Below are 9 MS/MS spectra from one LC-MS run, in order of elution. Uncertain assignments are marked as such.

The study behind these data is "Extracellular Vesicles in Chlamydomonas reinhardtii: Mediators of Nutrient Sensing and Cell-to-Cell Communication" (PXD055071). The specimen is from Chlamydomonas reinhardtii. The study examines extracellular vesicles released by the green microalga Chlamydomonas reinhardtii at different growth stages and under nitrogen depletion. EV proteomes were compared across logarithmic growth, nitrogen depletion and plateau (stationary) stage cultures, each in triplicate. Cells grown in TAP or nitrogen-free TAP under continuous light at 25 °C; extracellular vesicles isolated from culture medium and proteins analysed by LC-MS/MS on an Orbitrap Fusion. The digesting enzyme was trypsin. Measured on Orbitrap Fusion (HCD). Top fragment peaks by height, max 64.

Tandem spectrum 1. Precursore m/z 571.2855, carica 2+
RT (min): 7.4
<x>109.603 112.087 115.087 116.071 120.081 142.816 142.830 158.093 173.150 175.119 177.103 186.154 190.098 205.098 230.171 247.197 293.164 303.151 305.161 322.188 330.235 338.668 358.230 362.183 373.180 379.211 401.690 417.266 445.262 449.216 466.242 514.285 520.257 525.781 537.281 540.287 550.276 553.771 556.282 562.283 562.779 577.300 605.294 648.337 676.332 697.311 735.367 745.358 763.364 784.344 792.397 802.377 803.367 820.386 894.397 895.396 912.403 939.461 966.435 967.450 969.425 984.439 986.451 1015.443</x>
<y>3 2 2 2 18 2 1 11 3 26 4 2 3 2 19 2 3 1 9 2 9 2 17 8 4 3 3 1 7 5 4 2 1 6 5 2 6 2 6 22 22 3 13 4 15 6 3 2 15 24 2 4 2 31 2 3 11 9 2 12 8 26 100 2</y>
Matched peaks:
- 175.119: y1
- 322.188: y2
- 379.211: y3
- 466.242: y4
- 537.281: y5
- 697.311: y6
- 784.344: y7
- 358.230: b1
- 445.262: b2
- 605.294: b3
- 676.332: b4
- 763.364: b5
- 820.386: b6
- 967.450: b7
- 158.093: y1-NH3
- 305.161: y2-NH3
- 362.183: y3-NH3
- 449.216: y4-NH3
- 520.257: y5-NH3
- 745.358: b5-H2O
- 802.377: b6-H2O
- 330.235: a1
- 417.266: a2
- 577.300: a3
- 648.337: a4
- 735.367: a5
- 939.461: a7
- 562.283: precursor-H2O++
- 562.779: precursor-NH3++
- 177.103: internal GF-CO
- 205.098: internal GF
- 112.087: immonium R-NH3
- 120.081: immonium F
- 230.171: tag ion
Putative peptide: (+229.16)-QSC(+57.02)ASGFR 99%

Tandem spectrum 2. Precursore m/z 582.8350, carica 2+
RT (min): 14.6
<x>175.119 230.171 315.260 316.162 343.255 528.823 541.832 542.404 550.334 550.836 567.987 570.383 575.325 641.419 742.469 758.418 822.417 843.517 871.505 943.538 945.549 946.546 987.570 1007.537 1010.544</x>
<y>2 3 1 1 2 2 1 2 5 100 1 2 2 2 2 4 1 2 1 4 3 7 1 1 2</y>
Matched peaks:
- 175.119: y1
- 822.417: y8
- 343.255: b1
- 570.383: b4
- 641.419: b5
- 742.469: b6
- 843.517: b7
- 758.418: y8-CH4SO
- 315.260: a1
- 550.836: precursor-CH4SO++
- 230.171: tag ion
Putative peptide: (+229.16)-LGGIATTM(+15.99)R 90%

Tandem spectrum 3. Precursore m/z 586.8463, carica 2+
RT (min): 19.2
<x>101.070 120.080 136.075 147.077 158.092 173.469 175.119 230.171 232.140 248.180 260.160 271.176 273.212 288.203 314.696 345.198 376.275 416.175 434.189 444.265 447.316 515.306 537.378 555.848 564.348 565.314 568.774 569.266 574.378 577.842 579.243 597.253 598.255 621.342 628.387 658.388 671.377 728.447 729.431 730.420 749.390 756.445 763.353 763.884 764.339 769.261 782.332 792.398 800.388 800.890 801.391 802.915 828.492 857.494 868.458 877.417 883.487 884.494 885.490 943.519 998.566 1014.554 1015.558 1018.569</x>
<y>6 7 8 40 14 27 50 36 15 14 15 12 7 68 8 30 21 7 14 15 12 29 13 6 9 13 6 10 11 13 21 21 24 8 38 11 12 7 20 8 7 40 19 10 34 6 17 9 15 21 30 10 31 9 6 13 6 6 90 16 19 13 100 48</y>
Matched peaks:
- 175.119: y1
- 288.203: y2
- 658.388: y5
- 729.431: y6
- 828.492: y7
- 345.198: b1
- 444.265: b2
- 515.306: b3
- 628.387: b4
- 756.445: b5
- 885.490: b6
- 998.566: b7
- 158.092: y1-NH3
- 271.176: y2-NH3
- 868.458: b6-NH3
- 728.447: a5
- 857.494: a6
- 577.842: precursor-H2O++
- 101.070: immonium Q
- 230.171: tag ion
Putative peptide: (+229.16)-DVALQELR 99%

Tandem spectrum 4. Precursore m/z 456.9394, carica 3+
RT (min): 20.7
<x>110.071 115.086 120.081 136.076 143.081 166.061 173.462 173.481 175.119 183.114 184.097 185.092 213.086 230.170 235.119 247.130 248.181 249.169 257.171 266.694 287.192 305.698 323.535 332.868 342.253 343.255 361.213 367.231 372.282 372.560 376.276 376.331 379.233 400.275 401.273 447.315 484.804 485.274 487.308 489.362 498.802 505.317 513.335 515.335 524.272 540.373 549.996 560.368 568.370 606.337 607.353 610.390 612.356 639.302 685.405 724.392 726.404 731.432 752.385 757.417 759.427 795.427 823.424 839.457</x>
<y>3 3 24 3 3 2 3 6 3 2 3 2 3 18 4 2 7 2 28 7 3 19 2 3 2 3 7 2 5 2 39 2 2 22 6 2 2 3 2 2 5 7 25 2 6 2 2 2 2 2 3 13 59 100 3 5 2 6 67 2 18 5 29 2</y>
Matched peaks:
- 376.276: y1
- 513.335: y2
- 257.171: y2++
- 610.390: y3
- 305.698: y3++
- 379.233: y4++
- 485.274: y6++
- 287.192: b1
- 400.275: b2
- 612.356: b4
- 759.427: b5
- 372.282: a2
- 731.432: a5
- 185.092: internal PD-CO
- 213.086: internal PD
- 235.119: internal PH
- 110.071: immonium H
- 120.081: immonium F
- 230.170: tag ion
Putative peptide: (+229.16)-GIPDFPHK(+229.16) 99%

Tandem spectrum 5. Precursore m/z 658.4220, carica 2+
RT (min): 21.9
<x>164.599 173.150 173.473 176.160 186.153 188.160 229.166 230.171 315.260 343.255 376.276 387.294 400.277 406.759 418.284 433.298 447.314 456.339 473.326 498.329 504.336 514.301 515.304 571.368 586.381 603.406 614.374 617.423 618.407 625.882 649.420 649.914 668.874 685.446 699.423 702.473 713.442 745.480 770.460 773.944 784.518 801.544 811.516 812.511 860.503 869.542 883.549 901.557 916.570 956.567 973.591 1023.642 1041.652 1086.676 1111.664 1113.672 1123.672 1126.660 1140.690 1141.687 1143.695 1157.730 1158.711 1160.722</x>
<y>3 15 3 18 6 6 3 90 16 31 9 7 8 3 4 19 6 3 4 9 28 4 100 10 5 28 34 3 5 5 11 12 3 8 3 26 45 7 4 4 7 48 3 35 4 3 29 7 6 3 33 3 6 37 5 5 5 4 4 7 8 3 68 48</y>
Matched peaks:
- 376.276: y1
- 504.336: y2
- 745.480: y4
- 860.503: y5
- 973.591: y6
- 343.255: b1
- 456.339: b2
- 571.368: b3
- 812.511: b5
- 956.567: y6-NH3
- 315.260: a1
- 784.518: a5
- 649.420: precursor-H2O++
- 649.914: precursor-NH3++
- 230.171: tag ion
Putative peptide: (+229.16)-LLDIQQK(+229.16) 35%; alternatively (+229.16)-LLDQAVAK(+229.16) 25%; alternatively other 40%
The fragments do not clearly separate these candidates.

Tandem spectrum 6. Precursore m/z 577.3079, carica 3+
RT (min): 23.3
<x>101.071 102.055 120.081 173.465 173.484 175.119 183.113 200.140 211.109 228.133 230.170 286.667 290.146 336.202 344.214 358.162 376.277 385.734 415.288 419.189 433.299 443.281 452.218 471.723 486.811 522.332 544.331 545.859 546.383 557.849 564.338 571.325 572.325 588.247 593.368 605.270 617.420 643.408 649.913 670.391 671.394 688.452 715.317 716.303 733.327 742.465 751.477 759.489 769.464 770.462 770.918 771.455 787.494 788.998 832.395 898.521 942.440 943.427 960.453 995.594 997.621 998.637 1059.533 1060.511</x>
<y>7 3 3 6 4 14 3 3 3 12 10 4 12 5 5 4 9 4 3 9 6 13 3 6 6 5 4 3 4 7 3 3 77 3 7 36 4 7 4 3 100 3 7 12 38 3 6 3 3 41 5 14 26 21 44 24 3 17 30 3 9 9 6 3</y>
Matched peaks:
- 175.119: y1
- 290.146: y2
- 419.189: y3
- 605.270: y4
- 733.327: y5
- 832.395: y6
- 960.453: y7
- 344.214: b1
- 443.281: b2
- 572.325: b3
- 671.394: b4
- 770.462: b5
- 898.521: b6
- 588.247: y4-NH3
- 715.317: y5-H2O
- 716.303: y5-NH3
- 358.162: y5-H2O++
- 942.440: y7-H2O
- 943.427: y7-NH3
- 471.723: y7-H2O++
- 415.288: a2
- 544.331: a3
- 742.465: a5
- 200.140: internal VQ-CO
- 228.133: internal VQ
- 101.071: immonium Q
- 102.055: immonium E
- 230.170: tag ion
Putative peptide: (+229.16)-NVEVVQVQWEDR 99%

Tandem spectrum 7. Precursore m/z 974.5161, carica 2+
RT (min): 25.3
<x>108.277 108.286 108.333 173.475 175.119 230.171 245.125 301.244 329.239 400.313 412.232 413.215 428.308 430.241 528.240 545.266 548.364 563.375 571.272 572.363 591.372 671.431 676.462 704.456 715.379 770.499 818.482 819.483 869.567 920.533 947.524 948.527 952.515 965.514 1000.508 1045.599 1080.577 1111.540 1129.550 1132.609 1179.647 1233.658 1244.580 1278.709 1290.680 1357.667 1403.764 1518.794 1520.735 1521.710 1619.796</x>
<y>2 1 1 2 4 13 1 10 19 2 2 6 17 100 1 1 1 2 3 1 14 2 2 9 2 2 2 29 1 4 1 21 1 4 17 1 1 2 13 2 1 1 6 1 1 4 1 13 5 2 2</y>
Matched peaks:
- 175.119: y1
- 430.241: y4
- 545.266: y5
- 715.379: y7
- 1000.508: y10
- 1129.550: y11
- 1244.580: y12
- 1357.667: y13
- 1520.735: y14
- 1619.796: y15
- 329.239: b1
- 428.308: b2
- 591.372: b3
- 704.456: b4
- 819.483: b5
- 948.527: b6
- 1132.609: b8
- 1233.658: b9
- 1290.680: b10
- 1403.764: b11
- 1518.794: b12
- 245.125: y2-NH3
- 412.232: y4-H2O
- 413.215: y4-NH3
- 528.240: y5-NH3
- 1111.540: y11-H2O
- 301.244: a1
- 400.313: a2
- 563.375: a3
- 676.462: a4
- 920.533: a6
- 965.514: precursor-H2O++
- 571.272: internal PSTGLD
- 230.171: tag ion
Putative peptide: (+229.16)-VVYLDEPSTGLDPASR 99%
Probably co-isolated: (+229.16)-GVSVVVVATSSADATK(+229.16) [z=2] - y3 548.364, b4 572.363, b5 671.431, b6 770.499, b7 869.567, y9 1080.577, y10 1179.647, y11 1278.709

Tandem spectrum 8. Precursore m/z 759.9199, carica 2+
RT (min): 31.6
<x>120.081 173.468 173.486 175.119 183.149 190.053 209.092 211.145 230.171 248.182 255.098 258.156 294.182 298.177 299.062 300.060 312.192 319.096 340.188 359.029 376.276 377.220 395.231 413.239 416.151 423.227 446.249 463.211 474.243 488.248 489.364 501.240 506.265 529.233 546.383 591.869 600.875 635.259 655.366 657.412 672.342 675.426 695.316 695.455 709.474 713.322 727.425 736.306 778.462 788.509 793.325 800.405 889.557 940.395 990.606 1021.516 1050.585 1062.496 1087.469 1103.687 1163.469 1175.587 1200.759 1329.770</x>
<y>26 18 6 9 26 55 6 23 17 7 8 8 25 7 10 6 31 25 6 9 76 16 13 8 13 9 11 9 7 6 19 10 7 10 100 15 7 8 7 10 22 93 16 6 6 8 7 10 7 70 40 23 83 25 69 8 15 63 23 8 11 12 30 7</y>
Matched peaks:
- 376.276: y1
- 489.364: y2
- 546.383: y3
- 675.426: y4
- 788.509: y5
- 889.557: y6
- 990.606: y7
- 1103.687: y8
- 600.875: y9++
- 190.053: b1
- 319.096: b2
- 416.151: b3
- 529.233: b4
- 657.412: y4-H2O
- 591.869: y9-H2O++
- 255.098: b2-CH4SO
- 713.322: b6-H2O
- 501.240: a4
- 183.149: internal PL-CO
- 211.145: internal PL
- 294.182: internal PLT-H2O
- 312.192: internal PLT
- 340.188: internal EPL
- 413.239: internal PLTT
- 655.366: internal PLTTLE
- 230.171: tag ion
Putative peptide: (+42.01)-M(+15.99)EPLTTLEGLK(+229.16) 99%

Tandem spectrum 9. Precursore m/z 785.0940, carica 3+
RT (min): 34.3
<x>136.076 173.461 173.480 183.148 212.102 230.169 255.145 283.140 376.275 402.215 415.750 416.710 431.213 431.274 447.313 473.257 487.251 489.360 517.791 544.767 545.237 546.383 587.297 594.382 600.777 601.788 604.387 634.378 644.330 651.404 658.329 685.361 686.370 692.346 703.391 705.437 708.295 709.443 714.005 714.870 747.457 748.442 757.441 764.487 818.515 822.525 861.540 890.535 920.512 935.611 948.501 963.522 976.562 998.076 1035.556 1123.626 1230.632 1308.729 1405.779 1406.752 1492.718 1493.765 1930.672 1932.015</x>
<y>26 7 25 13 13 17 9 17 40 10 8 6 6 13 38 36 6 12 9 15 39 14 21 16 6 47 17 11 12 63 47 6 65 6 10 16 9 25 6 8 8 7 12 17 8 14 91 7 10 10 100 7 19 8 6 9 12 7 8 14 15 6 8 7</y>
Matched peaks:
- 376.275: y1
- 447.313: y2
- 594.382: y3
- 651.404: y4
- 764.487: y5
- 861.540: y6
- 431.274: y6++
- 976.562: y7
- 1123.626: y8
- 1308.729: y11
- 1405.779: y12
- 703.391: y12++
- 402.215: b2
- 473.257: b3
- 587.297: b5
- 686.370: b6
- 948.501: b8
- 1230.632: b12
- 1492.718: b14
- 634.378: y4-NH3
- 747.457: y5-NH3
- 212.102: internal PGG
- 283.140: internal PGGA
- 545.237: internal PGGAFD
- 136.076: immonium Y
- 230.169: tag ion
Putative peptide: (+229.16)-GDAGGVVYPGGAFDPLGFAK(+229.16) 99%